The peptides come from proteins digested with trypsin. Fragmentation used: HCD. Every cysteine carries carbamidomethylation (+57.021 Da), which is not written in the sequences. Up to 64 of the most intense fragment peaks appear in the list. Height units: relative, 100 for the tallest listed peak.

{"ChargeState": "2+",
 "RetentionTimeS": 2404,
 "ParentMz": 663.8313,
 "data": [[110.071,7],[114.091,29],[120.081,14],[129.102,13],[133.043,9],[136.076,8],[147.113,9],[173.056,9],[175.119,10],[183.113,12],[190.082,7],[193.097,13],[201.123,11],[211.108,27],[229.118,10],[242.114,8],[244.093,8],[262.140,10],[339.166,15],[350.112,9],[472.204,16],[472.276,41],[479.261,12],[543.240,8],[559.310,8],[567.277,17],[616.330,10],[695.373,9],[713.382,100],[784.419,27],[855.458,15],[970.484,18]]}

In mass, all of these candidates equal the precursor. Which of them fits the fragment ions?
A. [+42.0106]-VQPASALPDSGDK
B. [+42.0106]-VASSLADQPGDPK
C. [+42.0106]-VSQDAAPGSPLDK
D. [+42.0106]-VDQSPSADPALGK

Answer: C
Matched b and y ions per candidate: 2 for A, 1 for B, 12 for C and 3 for D.

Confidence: 99%
Identified fragments:
147.113: y1
262.140: y2
472.276: y4
559.310: y5
616.330: y6
713.382: y7
784.419: y8
855.458: y9
970.484: y10
229.118: b2
472.204: b4
543.240: b5
129.102: y1-H2O
695.373: y7-H2O
211.108: b2-H2O
339.166: b3-H2O
114.091: a1
201.123: a2
242.114: internal PGS
244.093: internal QD
567.277: internal PGSPLD